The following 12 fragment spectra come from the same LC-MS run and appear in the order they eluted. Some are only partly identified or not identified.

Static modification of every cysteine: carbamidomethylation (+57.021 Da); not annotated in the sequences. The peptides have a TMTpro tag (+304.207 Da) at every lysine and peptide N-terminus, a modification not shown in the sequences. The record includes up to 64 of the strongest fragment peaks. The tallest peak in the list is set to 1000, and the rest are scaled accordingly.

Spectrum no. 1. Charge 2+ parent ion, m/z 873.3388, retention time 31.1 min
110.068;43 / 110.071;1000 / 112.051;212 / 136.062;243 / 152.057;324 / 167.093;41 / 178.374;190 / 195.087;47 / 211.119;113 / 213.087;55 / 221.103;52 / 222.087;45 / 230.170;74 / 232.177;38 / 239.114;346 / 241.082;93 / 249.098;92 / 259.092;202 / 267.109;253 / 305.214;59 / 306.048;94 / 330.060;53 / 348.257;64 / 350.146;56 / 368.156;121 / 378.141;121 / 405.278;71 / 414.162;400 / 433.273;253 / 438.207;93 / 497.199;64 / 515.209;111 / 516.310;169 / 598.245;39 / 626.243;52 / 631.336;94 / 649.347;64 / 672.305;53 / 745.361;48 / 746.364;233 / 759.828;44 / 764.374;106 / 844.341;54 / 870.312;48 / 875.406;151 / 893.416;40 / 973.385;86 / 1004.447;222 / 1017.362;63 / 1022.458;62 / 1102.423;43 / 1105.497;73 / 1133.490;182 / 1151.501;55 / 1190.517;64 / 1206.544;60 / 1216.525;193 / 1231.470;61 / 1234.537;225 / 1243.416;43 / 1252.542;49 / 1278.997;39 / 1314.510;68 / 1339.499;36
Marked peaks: 414.162: y3 +HEE | 515.209: y4 +T | 1017.362: y8 | 433.273: b1 +Q | 844.341: b4 +T[Phospho]DD | 973.385: b5 +E | 1102.423: b6 +E | 1231.470: b7 +E | 259.092: y2-18 | 497.199: y4-18 | 626.243: y5-18 | 516.310: b2-98 | 631.336: b3-98 | 746.364: b4-98 | 875.406: b5-98 | 1004.447: b6-98 | 1133.490: b7-98 | 1234.537: b8-98 | 1314.510: b8-18 | 405.278: a1 | 211.119: int TH-28 | 221.103: int TH-18 | 239.114: int TH | 249.098: int HE-18 | 267.109: int HE | 350.146: int ETH-18 | 368.156: int ETH | 110.071: imm. H | 305.214: whole tag
Suggested sequence: QT[Phospho]DDEEETHEE (99%)

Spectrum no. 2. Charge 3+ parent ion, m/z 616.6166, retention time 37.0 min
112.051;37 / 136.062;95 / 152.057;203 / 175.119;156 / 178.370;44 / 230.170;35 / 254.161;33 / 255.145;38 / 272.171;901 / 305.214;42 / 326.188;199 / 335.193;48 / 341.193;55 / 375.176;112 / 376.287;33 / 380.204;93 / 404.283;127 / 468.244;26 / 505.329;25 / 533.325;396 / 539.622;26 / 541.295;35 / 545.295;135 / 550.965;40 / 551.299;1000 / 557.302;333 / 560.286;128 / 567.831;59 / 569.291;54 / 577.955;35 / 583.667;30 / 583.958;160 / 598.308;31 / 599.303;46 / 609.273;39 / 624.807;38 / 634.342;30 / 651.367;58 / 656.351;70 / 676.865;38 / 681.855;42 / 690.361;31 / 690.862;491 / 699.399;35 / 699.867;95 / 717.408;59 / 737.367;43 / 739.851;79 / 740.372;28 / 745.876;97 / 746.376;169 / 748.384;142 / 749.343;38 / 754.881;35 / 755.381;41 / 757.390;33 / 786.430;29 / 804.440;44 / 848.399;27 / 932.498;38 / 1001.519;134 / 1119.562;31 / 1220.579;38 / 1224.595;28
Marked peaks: 175.119: y1 +R | 272.171: y2 +P | 749.343: y6 | 375.176: y6^2+ | 404.283: b1 +V | 533.325: b2 +E | 717.408: b4 +PS | 804.440: b5 +S | 932.498: b6 +Q | 254.161: y2-18 | 255.145: y2-17 | 341.193: y3-98 | 651.367: y6-98 | 326.188: y6-98^2+ | 609.273: y11-98^2+ | 699.399: b4-18 | 786.430: b5-18 | 1001.519: b7-98 | 656.351: b10-98^2+ | 739.851: b11-98^2+ | 376.287: a1 | 505.329: a2 | 583.958: prec-98^3+ | 305.214: whole tag
Suggested sequence: VEPSSQS[Phospho]PGRS[Phospho]PR (99%)

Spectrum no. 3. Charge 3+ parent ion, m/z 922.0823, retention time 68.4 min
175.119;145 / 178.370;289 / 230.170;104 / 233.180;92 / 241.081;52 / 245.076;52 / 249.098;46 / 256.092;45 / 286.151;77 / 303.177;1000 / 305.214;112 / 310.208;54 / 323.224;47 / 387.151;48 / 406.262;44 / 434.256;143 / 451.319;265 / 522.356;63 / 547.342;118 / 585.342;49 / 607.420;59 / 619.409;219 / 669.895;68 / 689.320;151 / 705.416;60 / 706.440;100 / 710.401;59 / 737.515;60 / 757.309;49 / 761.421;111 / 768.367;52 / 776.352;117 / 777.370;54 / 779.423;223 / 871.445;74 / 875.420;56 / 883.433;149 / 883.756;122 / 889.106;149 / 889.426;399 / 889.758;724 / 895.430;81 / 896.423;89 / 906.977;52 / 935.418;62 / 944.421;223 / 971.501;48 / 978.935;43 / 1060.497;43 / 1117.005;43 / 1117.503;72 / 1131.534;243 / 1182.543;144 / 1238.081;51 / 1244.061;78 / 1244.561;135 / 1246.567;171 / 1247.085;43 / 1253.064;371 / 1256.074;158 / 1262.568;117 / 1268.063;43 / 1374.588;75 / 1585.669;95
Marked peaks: 175.119: y1 +R | 303.177: y2 +Q | 689.320: y6 | 776.352: y7 +S | 875.420: y8 +V | 1060.497: y10 +GQ | 1131.534: y11 +A | 1246.567: y12 +D | 944.421: y18^2+ | 434.256: b1 +E | 547.342: b2 +L | 710.401: b3 +Y | 286.151: y2-17 | 935.418: y18-18^2+ | 978.935: y19-98^2+ | 1117.005: y21-98^2+ | 779.423: b4-98 | 768.367: b11-98^2+ | 896.423: b14-98^2+ | 1182.543: b20-98^2+ | 406.262: a1 | 889.426: prec-98^3+ | 387.151: int PSSD | 305.214: whole tag | 889.758: prec-98^3+ iso1 | 1117.503: y21-98^2+ iso1
Suggested sequence: ELYS[Phospho]PSGERDDAGQVSPSSDQR (98%)

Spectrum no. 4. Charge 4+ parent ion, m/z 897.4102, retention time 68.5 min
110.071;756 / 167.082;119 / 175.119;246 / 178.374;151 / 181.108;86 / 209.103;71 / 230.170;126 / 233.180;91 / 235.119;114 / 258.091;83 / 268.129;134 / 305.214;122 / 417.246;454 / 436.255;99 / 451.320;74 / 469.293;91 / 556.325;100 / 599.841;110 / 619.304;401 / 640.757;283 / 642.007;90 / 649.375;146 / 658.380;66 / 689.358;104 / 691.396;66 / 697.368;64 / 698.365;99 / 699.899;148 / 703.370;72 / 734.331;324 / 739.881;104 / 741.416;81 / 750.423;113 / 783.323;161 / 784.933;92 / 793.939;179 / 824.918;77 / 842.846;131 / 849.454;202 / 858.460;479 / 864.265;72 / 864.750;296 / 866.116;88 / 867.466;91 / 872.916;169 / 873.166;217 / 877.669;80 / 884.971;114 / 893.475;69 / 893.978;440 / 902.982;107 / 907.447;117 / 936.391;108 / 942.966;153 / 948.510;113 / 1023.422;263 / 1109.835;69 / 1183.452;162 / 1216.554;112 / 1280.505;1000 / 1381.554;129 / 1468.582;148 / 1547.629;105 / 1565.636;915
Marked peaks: 175.119: y1 +R | 417.246: y3 +LE | 619.304: y5 +SD | 734.331: y6 +D | 936.391: y8 +SD | 1023.422: y9 +S | 1183.452: y10 +C | 1280.505: y11 +P | 640.757: y11^2+ | 1381.554: y12 +T | 1468.582: y13 +S | 1565.636: y14 +P | 783.323: y14^2+ | 436.255: b1 +M | 698.365: b7^2+ | 907.447: b11^2+ | 942.966: b12^2+ +A | 1547.629: y14-18 | 842.846: y15-18^2+ | 469.293: b3-98^2+ | 556.325: b5-98^2+ | 599.841: b6-98^2+ | 649.375: b7-98^2+ | 689.358: b7-18^2+ | 699.899: b8-98^2+ | 739.881: b8-18^2+ | 750.423: b9-98^2+ | 793.939: b10-98^2+ | 858.460: b11-98^2+ | 893.978: b12-98^2+ | 872.916: prec-98^4+ | 181.108: int AH-28 | 209.103: int AH | 235.119: int HP | 258.091: int PC | 110.071: imm. H | 305.214: whole tag | 873.166: prec-98^4+ iso1
Suggested sequence: MKS[Phospho]SSSVTTSEAHPSTPCSSDDSDLER (85%); alternatively MKSS[Phospho]SSVTTSEAHPSTPCSSDDSDLER (10%); alternatively MKSSS[Phospho]SVTTSEAHPSTPCSSDDSDLER (5%)

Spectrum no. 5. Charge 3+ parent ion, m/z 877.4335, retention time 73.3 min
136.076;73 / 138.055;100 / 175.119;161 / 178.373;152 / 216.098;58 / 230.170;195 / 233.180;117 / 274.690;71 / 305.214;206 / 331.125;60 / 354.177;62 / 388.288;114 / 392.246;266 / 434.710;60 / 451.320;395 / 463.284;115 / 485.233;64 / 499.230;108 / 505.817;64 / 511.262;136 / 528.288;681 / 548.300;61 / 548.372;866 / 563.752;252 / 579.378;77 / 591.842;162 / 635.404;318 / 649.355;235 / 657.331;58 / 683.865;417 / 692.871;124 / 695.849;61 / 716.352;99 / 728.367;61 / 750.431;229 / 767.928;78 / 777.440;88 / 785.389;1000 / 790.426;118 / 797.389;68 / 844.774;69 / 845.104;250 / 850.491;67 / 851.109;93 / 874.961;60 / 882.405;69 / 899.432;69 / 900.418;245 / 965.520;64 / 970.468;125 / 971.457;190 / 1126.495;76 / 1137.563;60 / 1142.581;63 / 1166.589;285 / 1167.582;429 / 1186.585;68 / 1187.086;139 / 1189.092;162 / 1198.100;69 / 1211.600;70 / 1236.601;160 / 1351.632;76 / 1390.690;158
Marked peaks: 175.119: y1 +R | 528.288: y5 | 657.331: y6 +E | 728.367: y7 +A | 785.389: y8 +G | 899.432: y9 +N | 970.468: y10 +A | 1166.589: y12 +PV | 392.246: b1 +S | 505.817: b3^2+ +WK | 591.842: b5^2+ +GD | 649.355: b6^2+ +D | 511.262: y5-17 | 882.405: y9-17 | 683.865: b7-98^2+ | 844.774: prec-98^3+ | 354.177: int PAGQ | 305.214: whole tag
Suggested sequence: SWKGDDS[Phospho]PVANGAEPAGQR (99%)

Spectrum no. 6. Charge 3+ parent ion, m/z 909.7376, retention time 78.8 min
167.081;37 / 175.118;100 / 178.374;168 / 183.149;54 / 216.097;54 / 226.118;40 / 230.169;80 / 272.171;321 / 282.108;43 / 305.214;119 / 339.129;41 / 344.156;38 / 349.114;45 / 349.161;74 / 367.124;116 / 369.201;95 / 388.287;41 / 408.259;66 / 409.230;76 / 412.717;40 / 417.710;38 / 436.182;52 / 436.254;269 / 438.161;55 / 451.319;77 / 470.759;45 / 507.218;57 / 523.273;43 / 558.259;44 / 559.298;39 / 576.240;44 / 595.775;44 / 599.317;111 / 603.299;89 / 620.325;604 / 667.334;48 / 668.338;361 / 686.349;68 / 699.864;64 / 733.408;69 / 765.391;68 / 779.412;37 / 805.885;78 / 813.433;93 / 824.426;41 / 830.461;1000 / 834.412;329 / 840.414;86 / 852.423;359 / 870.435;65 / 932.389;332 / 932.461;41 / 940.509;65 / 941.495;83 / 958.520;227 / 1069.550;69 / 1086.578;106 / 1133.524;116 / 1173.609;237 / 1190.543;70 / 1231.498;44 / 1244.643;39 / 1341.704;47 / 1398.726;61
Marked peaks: 175.118: y1 +R | 272.171: y2 +P | 409.230: y3 +H | 523.273: y4 +N | 620.325: y5 +P | 733.408: y6 +L | 830.461: y7 +P | 958.520: y8 +Q | 1086.578: y9 +Q | 1173.609: y10 +S | 1244.643: y11 +A | 1341.704: y12 +P | 1398.726: y13 +G | 699.864: y13^2+ | 436.254: b1 +M | 599.317: b2 +Y | 603.299: y5-17 | 813.433: y7-17 | 941.495: y8-17 | 1069.550: y9-17 | 840.414: y16-98^2+ | 932.461: y18-98^2+ | 668.338: b3-98 | 765.391: b4-98 | 852.423: b5-98 | 932.389: b5-18 | 1231.498: b8-98 | 408.259: a1 | 216.097: int SQ | 226.118: int QP | 344.156: int SQQ | 349.161: int PNH | 559.298: int PLPNH | 305.214: whole tag
Suggested sequence: MYS[Phospho]PSPS[Phospho]DGPASQQPLPNHPR (75%); alternatively MYSPS[Phospho]PS[Phospho]DGPASQQPLPNHPR (15%); alternatively MYS[Phospho]PS[Phospho]PSDGPASQQPLPNHPR (5%)

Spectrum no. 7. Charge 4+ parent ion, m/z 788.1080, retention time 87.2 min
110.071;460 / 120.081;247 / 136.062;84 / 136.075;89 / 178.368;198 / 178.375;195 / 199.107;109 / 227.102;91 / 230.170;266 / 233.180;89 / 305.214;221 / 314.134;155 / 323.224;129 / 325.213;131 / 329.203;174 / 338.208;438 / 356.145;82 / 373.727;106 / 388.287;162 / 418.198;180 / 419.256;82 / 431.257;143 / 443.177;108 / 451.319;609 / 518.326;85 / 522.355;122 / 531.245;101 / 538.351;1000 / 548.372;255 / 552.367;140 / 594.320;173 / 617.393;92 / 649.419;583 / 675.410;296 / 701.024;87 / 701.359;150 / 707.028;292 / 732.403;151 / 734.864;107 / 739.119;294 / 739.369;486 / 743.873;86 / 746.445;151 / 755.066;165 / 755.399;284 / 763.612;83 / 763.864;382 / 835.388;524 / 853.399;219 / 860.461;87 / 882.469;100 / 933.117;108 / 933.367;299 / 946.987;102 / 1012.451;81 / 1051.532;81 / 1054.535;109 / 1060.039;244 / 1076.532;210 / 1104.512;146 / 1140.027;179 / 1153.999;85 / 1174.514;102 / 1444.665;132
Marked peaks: 451.319: y1 +K | 538.351: y2 +S | 675.410: y3 +H | 338.208: y3^2+ | 746.445: y4 +A | 373.727: y4^2+ | 882.469: y12^2+ | 946.987: y13^2+ +E | 1060.039: y15^2+ +PE | 707.028: y15^3+ | 329.203: y3-18^2+ | 1051.532: y15-17^2+ | 431.257: b2-98 | 594.320: b3-98 | 933.367: b6-98 | 763.612: prec-98^4+ | 356.145: int PEE | 110.071: imm. H | 136.075: imm. Y | 305.214: whole tag
Suggested sequence: GS[Phospho]YGS[Phospho]DPEEEEYRQQLAAHSK (85%)

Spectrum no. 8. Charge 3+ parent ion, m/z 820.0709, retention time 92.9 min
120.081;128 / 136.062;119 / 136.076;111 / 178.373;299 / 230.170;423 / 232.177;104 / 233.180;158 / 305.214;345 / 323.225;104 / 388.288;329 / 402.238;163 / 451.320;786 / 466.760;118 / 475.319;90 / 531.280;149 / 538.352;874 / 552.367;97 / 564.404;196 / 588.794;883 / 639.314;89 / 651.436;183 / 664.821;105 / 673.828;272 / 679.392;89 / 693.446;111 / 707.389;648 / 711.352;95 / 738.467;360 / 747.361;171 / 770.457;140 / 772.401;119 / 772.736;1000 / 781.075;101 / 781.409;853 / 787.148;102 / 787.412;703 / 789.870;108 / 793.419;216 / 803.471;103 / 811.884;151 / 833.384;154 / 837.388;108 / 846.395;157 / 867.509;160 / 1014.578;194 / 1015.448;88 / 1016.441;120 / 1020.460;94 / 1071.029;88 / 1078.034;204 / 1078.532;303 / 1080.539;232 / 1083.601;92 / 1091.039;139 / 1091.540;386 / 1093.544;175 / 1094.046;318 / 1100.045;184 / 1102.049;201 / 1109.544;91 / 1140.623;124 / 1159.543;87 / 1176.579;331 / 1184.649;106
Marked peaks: 451.320: y1 +K | 538.352: y2 +S | 651.436: y3 +L | 738.467: y4 +S | 867.509: y5 +E | 1014.578: y6 +F | 475.319: b2 +GL | 803.471: b5 +GRD | 402.238: b5^2+ | 466.760: b6^2+ +E | 531.280: b7^2+ +E | 1176.579: b8 +D | 588.794: b8^2+ | 639.314: b9^2+ +T | 1083.601: y7-98 | 1184.649: y8-98 | 673.828: b10-98^2+ | 747.361: b11-98^2+ | 811.884: b12-98^2+ | 787.412: prec-98^3+ | 120.081: imm. F | 305.214: whole tag
Suggested sequence: GLGRDEEDTS[Phospho]FESLSK (98%)

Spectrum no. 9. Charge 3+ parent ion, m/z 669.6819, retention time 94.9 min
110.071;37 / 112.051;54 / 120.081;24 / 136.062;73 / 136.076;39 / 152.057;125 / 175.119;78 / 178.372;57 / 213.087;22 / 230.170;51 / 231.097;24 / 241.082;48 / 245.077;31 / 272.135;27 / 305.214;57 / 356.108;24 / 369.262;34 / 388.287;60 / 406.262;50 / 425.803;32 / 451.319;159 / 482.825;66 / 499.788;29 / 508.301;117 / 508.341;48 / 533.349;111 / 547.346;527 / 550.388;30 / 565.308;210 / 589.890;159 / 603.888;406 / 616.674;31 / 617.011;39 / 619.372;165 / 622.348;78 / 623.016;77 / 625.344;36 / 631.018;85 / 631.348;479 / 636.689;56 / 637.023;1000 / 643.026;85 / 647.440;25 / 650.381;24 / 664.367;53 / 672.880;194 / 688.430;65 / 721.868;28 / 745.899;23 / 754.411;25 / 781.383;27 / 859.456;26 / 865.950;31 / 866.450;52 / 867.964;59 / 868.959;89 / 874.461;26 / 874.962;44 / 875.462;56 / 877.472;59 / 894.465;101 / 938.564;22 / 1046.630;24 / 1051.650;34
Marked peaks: 175.119: y1 +R | 565.308: y4 +YLN | 781.383: y6 +TD | 894.465: y7 +L | 721.868: b9^2+ | 272.135: y2-17 | 508.301: b6-98^2+ | 672.880: b9-98^2+ | 754.411: b10-98^2+ | 637.023: prec-98^3+ | 136.076: imm. Y | 305.214: whole tag
Suggested sequence: RLSRT[Phospho]DLTDYLNR (55%); alternatively RLS[Phospho]RTDLTDYLNR (45%)

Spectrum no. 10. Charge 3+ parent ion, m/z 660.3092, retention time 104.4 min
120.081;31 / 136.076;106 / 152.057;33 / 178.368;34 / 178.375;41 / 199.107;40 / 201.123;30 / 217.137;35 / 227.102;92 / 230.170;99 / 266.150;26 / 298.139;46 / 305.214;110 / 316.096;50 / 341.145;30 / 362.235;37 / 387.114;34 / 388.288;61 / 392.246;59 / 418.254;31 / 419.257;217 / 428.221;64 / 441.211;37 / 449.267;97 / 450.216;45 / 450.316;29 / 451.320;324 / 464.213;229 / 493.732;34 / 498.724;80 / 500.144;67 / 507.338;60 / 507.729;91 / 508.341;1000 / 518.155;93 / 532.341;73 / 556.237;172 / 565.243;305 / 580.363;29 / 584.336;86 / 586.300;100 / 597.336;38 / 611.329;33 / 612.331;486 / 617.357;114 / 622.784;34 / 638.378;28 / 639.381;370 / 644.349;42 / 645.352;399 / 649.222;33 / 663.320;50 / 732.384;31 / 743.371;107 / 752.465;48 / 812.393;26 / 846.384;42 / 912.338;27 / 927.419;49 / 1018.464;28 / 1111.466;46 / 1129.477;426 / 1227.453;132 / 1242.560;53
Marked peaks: 451.320: y1 +K | 508.341: y2 +G | 639.381: y3 +M | 752.465: y4 +L | 392.246: b1 +S | 449.267: b2 +G | 612.331: b3 +Y | 743.371: b4 +M | 1227.453: b8 | 812.393: b5-98 | 927.419: b6-98 | 1129.477: b8-98 | 1242.560: b9-98 | 584.336: a3 | 136.076: imm. Y | 305.214: whole tag
Suggested sequence: SGYMS[Phospho]DSDLMGK (98%)

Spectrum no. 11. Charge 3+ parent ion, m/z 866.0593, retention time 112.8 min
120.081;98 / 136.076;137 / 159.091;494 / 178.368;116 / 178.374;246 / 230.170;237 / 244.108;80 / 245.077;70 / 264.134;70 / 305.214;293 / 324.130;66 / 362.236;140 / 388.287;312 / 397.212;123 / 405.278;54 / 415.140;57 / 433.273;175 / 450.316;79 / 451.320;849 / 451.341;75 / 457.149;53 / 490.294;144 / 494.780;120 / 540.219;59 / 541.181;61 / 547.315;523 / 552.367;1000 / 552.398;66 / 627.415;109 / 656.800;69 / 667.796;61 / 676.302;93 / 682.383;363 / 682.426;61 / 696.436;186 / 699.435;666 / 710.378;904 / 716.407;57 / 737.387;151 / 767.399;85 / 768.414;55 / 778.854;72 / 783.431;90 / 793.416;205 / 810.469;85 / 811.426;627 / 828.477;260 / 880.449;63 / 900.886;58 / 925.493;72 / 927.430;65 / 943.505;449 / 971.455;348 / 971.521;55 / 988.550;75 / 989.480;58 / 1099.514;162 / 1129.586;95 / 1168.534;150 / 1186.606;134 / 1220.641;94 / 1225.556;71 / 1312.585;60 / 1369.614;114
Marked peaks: 451.320: y1 +K | 552.367: y2 +T | 699.435: y3 +F | 828.477: y4 +E | 943.505: y5 +D | 1129.586: y6 +W | 1186.606: y7 +G | 362.236: b1 +G | 433.273: b2 +A | 490.294: b3 +G | 547.315: b4 +G | 710.378: b5 +Y | 811.426: b6 +T | 971.455: b7 +C | 1099.514: b8 +Q | 810.469: y4-18 | 925.493: y5-18 | 793.416: b6-18 | 1168.534: b9-98 | 1225.556: b10-98 | 1312.585: b11-98 | 1369.614: b12-98 | 405.278: a2 | 682.383: a5 | 783.431: a6 | 244.108: int GW | 245.077: int DE | 120.081: imm. F | 136.076: imm. Y | 159.091: imm. W | 305.214: whole tag
Suggested sequence: GAGGYTCQS[Phospho]GSGWDEFTK (75%); alternatively GAGGYTCQSGS[Phospho]GWDEFTK (20%)

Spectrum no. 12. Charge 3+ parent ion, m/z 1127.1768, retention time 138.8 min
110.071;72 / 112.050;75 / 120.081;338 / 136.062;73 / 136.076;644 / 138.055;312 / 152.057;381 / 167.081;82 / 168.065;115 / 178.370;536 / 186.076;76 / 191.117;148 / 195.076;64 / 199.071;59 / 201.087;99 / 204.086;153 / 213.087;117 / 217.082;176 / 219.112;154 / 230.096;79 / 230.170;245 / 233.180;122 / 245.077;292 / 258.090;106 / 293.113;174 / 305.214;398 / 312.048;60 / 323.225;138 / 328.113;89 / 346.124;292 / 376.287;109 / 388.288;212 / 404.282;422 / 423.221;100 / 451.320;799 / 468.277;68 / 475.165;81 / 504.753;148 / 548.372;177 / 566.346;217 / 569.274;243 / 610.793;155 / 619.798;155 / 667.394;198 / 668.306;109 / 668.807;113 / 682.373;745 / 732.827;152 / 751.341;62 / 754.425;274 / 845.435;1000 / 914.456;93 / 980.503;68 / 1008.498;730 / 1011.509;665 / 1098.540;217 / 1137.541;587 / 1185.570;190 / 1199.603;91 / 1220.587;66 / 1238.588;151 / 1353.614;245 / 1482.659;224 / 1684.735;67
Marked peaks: 451.320: y1 +K | 566.346: y2 +D | 667.394: y3 +T | 754.425: y4 +S | 914.456: y5 +C | 1011.509: y6 +P | 1098.540: y7 +S | 1185.570: y8 +S | 404.282: b1 +V | 682.373: b3 +YD | 845.435: b4 +Y | 1008.498: b5 +Y | 1137.541: b6 +E | 1238.588: b7 +T | 1353.614: b8 +D | 1482.659: b9 +E | 1684.735: b11 +MA | 1220.587: b7-18 | 376.287: a1 | 980.503: a5 | 191.117: int AF-28 | 199.071: int TD-18 | 201.087: int AE | 217.082: int TD | 219.112: int AF | 230.096: int PC-28 | 245.077: int DE | 258.090: int PC | 293.113: int YE | 328.113: int ETD-18 | 346.124: int ETD | 475.165: int ETDE | 120.081: imm. F | 136.076: imm. Y | 305.214: whole tag
Suggested sequence: VYDYYETDEMAFAEYSSPCSTDK (99%)

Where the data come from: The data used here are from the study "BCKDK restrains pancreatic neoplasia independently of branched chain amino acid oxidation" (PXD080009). The sample was obtained from Mus musculus. Protease used: trypsin. Acquisition details: instrument Orbitrap Fusion Lumos, fragmentation HCD.